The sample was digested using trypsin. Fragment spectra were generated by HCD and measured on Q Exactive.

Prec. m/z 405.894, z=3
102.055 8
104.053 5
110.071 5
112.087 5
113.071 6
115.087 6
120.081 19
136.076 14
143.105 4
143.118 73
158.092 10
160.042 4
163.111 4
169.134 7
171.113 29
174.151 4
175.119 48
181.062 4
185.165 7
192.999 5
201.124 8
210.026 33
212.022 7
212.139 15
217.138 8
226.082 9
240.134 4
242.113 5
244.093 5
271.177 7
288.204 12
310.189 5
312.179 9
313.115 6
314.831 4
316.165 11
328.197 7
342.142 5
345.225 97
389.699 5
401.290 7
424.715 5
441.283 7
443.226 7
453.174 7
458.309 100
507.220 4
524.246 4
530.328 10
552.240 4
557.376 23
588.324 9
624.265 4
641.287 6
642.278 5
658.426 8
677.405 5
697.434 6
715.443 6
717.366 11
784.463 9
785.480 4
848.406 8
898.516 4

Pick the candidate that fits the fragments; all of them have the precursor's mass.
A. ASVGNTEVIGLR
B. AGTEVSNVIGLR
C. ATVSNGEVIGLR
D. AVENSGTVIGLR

D fits best. Count of matched b and y ions: 5 for A, 5 for B, 5 for C and 8 for D.

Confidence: 99%
Assignments: 458.309 y4 | 345.225 y3 | 143.118 a2 | 175.119 y1 | 171.113 b2 | 557.376 y5 | 288.204 y2 | 158.092 y1-NH3 | 784.463 y8-H2O | 226.082 int(EN-H2O) | 102.055 immonium E | 201.124 int(TV) | 658.426 y6 | 328.197 y3-NH3 | 271.177 y2-NH3 | 441.283 y4-NH3 | 697.434 y7-H2O | 641.287 b7-H2O | 715.443 y7 | 642.278 b7-NH3 | 112.087 immonium R-NH3 | 244.093 int(EN) | 898.516 y9-H2O